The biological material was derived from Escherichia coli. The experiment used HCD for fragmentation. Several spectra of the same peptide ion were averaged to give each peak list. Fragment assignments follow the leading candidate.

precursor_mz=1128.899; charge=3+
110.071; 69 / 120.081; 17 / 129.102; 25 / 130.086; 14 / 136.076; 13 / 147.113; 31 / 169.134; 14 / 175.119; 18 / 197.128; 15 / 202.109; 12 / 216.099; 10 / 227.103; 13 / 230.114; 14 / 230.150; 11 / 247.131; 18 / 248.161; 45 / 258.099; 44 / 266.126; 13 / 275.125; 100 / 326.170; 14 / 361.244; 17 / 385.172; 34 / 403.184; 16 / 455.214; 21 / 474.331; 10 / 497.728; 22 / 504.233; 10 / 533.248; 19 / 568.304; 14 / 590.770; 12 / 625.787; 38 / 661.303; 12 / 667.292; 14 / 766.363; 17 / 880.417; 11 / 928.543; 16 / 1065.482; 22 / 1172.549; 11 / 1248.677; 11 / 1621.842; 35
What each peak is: 147.113: y1 | 248.161: y2 | 361.244: y3 | 474.331: y4 | 1248.677: y11 | 1621.842: y14 | 275.125: b2 | 403.184: b3 | 504.233: b4 | 667.292: b5 | 766.363: b6 | 497.728: b8++ | 1065.482: b9 | 533.248: b9++ | 625.787: b11++ | 661.303: b12++ | 129.102: y1-H2O | 130.086: y1-NH3 | 230.150: y2-H2O | 385.172: b3-H2O | 247.131: a2 | 169.134: internal-PV-CO | 197.128: internal-PV | 227.103: internal-PE | 230.114: internal-QT | 266.126: internal-HQ | 326.170: internal-PVE | 110.071: immonium H | 120.081: immonium F | 136.076: immonium Y
ID: HHQTYVNNANAALESLPEFANLPVEELITK plus a sodium ion in place of a proton (+21.982 Da), site not determined (confident)
Source protein: Superoxide dismutase [Mn] (sodA, P00448) | Species: Escherichia coli